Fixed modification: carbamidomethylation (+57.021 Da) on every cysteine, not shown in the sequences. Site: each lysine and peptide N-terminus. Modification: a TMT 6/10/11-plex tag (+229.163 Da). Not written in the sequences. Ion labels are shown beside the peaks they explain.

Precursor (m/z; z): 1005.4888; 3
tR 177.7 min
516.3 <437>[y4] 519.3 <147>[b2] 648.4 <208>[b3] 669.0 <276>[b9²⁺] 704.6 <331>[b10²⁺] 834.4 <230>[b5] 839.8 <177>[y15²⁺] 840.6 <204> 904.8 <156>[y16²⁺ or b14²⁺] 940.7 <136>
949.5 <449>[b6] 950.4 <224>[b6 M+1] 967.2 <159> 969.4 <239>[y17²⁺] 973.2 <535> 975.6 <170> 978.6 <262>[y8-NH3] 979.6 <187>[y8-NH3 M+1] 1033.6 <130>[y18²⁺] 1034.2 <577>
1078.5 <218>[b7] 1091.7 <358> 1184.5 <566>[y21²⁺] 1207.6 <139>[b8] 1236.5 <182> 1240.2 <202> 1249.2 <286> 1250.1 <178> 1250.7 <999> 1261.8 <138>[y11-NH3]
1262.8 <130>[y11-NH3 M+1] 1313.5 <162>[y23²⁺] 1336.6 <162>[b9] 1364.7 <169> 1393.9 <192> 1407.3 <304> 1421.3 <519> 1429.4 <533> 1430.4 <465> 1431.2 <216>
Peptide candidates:
* CEEGEDEEEAMVVAVIPRPEPMLR: 90%
Modifications: only the fixed ones; Molecular formula: C124[13C]4H209N32[15N]O44S3; Precursor mass error: +1.6 ppm; Intensity explained: 44%; Backbone bonds with an ion: 10 of 23; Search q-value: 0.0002; Organism: Homo sapiens

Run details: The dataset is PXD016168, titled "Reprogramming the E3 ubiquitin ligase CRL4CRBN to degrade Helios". Sample origin: Homo sapiens. The sample: run type: fraction series; strain: Jurkat; material: cells; health: T-cell acute lymphoblastic leukemia cell line; time: 4 hours; tmt channels: vehicle (DMSO) x3, ALV1 1 µM, ALV2 1 µM; fraction: 24. Proteins were proteolysed with trypsin. Spectra were acquired by CID fragmentation; the instrument was Orbitrap Fusion Lumos. Fragment m/z values are accurate only to about 0.5.